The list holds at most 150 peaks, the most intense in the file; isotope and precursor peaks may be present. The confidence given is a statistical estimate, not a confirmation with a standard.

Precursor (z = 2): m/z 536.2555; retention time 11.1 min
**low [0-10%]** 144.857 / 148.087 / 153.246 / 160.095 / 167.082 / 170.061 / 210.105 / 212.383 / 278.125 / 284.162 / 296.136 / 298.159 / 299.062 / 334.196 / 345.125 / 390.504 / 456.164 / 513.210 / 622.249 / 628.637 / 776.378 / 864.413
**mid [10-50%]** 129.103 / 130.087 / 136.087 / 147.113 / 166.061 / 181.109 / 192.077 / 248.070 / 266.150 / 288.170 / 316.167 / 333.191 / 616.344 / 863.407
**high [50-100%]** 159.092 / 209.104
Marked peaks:
- y1, 147.113
- y2, 333.191
- y5, 616.344
- y6, 776.378
- y7, 863.407
- b2, 209.104
- b3, 296.136
- b4, 456.164
- y1-H2O, 129.103
- y1-NH3, 130.087
- y2-NH3, 316.167
- b3-H2O, 278.125
- b6-H2O, 622.249
- a2, 181.109
- int(SC[Carbamidomethyl]), 248.070
- int(PSV-H2O), 266.150
- int(PSV), 284.162
- int(SC[Carbamidomethyl]P), 345.125
- W immonium, 159.092
- W immonium+i, 160.095
- b2+i, 210.105
- y2+i, 334.196
- y7+i, 864.413
Match: AHSC[Carbamidomethyl]PSVWK 0.99
Monoisotopic mass: 1070.4967 Da; Mass error: -0.3 ppm; Matched intensity: 76%; Organism: Homo sapiens; Observed mass: 1070.496 Da

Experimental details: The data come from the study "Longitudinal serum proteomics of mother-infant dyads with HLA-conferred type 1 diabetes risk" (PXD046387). The sample originates from Homo sapiens. Recorded for this sample: material: serum; clinical group: HLA-conferred type 1 diabetes risk. The enzyme used for digestion was trypsin. MS2 spectra: HCD, acquired on Q Exactive HF.